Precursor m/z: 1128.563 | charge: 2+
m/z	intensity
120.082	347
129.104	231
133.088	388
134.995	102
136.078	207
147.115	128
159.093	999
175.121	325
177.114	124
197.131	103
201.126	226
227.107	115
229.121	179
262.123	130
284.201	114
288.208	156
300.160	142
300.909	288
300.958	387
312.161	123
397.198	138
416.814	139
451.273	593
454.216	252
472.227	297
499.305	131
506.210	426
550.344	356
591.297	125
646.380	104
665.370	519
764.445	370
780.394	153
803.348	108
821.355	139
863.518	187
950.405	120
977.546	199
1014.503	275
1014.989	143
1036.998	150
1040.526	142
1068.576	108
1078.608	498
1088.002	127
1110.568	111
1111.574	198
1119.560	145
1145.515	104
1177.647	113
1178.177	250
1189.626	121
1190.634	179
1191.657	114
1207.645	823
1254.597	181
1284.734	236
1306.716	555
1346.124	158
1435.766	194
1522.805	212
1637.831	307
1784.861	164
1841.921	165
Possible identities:
1) EVWGFDSEVETNVVDVYIR, 99%
Mods: none
Calculated mass: 2255.0746 Da
Share of listed intensity explained: 64%
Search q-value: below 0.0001
Organism: Leuconostoc gelidum
Precursor neutral mass: 2255.111 Da
Order not fixed by the main ion series: E1-V2
What each peak is:
175.121  y1
288.208  y2
451.273  y3
550.344  y4
665.370  y5
764.445  y6
863.518  y7
977.546  y8
1078.608  y9
1207.645  y10
1306.716  y11
1435.766  y12
1522.805  y13
1637.831  y14
1841.921  y16
1014.503  y17^2
229.121  b2
472.227  b4
821.355  b7
950.405  b8
1189.626  y10-H2O
1190.634  y10-NH3
397.198  b3-H2O
454.216  b4-H2O
803.348  b7-H2O
201.126  a2
1119.560  precursor-H2O^2
506.210  int(WGFD)
120.082  immonium F
136.078  immonium Y
159.093  immonium W

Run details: Sample details: material: bacterial cells; medium: meat simulation medium; time: exponential growth phase. Proteins were cut into peptides with trypsin. Acquired on Q Exactive HF-X with HCD.